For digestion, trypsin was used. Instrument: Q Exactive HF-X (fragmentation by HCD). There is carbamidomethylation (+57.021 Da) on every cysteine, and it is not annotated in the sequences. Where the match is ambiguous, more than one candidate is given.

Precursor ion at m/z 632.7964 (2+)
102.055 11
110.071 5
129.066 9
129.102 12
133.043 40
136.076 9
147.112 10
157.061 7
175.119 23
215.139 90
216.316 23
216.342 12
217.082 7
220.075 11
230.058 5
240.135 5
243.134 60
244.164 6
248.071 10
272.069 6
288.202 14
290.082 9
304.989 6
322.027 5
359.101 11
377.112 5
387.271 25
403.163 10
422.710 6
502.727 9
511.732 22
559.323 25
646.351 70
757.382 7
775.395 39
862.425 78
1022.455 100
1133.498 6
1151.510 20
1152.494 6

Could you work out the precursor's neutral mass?
1263.578 Da; that is (m/z − 1.00728) times 2.

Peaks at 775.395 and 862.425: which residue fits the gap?
Here the gap is 87.030, a match for serine (S) with its residue mass of 87.032.

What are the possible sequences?
IECSESGDVIR - almost certain, 99%

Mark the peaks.
immonium E at 102.06, immonium C(cam) at 133.04, y1 at 175.12, a2 at 215.14, SE internal at 217.08, CS-CO internal at 220.08, CS-H2O internal at 230.06, b2 at 243.13, CS internal at 248.07, EC-H2O internal at 272.07, y2 at 288.20, EC internal at 290.08, ECS-H2O internal at 359.10, ECS internal at 377.11, y3 at 387.27, b3 at 403.16, y8-H2O 2+ at 422.71, y9-H2O 2+ at 502.73, y9 2+ at 511.73, y5 at 559.32, y6 at 646.35, y7-H2O at 757.38, y7 at 775.40, y8 at 862.43, y9 at 1022.46, y10-H2O at 1133.50

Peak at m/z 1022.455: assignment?
What appears at m/z 1022.455 is y9, namely the last 9 residues (CSESGDVIR), charge 1+.

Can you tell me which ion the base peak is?
The signal at m/z 1022.455 is annotated y9: the last 9 residues (CSESGDVIR), charge 1+.

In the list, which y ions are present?
y1, y2, y3, y5, y6, y7, y8 and y9.